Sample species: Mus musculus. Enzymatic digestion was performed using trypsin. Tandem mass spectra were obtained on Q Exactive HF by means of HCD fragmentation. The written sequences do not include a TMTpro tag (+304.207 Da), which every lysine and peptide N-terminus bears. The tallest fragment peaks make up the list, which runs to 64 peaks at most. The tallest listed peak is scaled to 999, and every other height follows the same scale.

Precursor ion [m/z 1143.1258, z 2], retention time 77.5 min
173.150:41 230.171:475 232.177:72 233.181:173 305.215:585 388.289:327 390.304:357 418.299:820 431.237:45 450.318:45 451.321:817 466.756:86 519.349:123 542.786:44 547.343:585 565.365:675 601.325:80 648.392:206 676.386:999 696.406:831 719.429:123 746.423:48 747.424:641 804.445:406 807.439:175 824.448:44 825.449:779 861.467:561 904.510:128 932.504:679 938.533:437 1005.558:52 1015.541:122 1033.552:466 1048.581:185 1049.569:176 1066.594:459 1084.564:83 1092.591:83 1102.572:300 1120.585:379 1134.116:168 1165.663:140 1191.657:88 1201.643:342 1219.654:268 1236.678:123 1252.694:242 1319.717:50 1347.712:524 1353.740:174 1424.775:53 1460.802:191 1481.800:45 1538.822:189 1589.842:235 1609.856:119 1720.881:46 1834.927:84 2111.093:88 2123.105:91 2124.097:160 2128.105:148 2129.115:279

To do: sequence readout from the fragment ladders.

Precursor m/z 1143.1258, charge 2+, neutral mass 2284.237 Da.

The y ions, taken from the C-terminus, build up from water plus a proton (19.018):
y1 451.321: +432.303 = K(+304.21)
y2 565.365: +114.044 = N
y3 696.406: +131.041 = M
y4 825.449: +129.043 = E
y5 938.533: +113.084 = L/I
y6 1066.594: +128.061 = Q
y7 1165.663: +99.069 = V
y8 1252.694: +87.031 = S
y9 1353.740: +101.046 = T
y10 1424.775: +71.035 = A
y11 1481.800: +57.025 = G
y12 1538.822: +57.022 = G
y13 1609.856: +71.034 = A
From the last y ion to the whole peptide (MH+): 675.39 = an unresolved gap

Stepping through the b ions from the N-terminus, beginning from a proton (1.007):
b1 418.299: +417.292 = L/I with the terminal +304.21
b2 547.343: +129.044 = E
b3 676.386: +129.043 = E
b4 747.424: +71.038 = A
b5 804.445: +57.021 = G
b6 861.467: +57.022 = G
b7 932.504: +71.037 = A
b8 1033.552: +101.048 = T
b9 1120.585: +87.033 = S
b10 1219.654: +99.069 = V
b11 1347.712: +128.058 = Q
b12 1460.802: +113.090 = L/I
b13 1589.842: +129.040 = E
b14 1720.881: +131.039 = M
b15 1834.927: +114.046 = N
Gap from the last b ion to MH+ - H2O: 432.31 = K(+304.21)

matched_peptide = LEEAGGATSVQIEMNK; calculated_mass = 2284.223 Da. Caveat: nothing in these steps tells L from I.

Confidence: 99%
Ion assignments: 451.32 is y(1) | 565.37 is y(2) | 696.41 is y(3) | 825.45 is y(4) | 938.53 is y(5) | 1066.59 is y(6) | 1165.66 is y(7) | 1252.69 is y(8) | 1353.74 is y(9) | 1424.78 is y(10) | 1481.80 is y(11) | 1538.82 is y(12) | 1609.86 is y(13) | 418.30 is b(1) | 547.34 is b(2) | 676.39 is b(3) | 747.42 is b(4) | 804.45 is b(5) | 861.47 is b(6) | 932.50 is b(7) | 1033.55 is b(8) | 1120.59 is b(9) | 1219.65 is b(10) | 1347.71 is b(11) | 1460.80 is b(12) | 1589.84 is b(13) | 1720.88 is b(14) | 1834.93 is b(15) | 807.44 is y(4)-H2O | 1048.58 is y(6)-H2O | 1049.57 is y(6)-NH3 | 1015.54 is b(8)-H2O | 1102.57 is b(9)-H2O | 1201.64 is b(10)-H2O | 390.30 is a(1) | 519.35 is a(2) | 648.39 is a(3) | 719.43 is a(4) | 904.51 is a(7) | 1005.56 is a(8) | 1092.59 is a(9) | 1191.66 is a(10) | 1319.72 is a(11) | 1134.12 is p-H2O++ | 305.22 is cleaved tag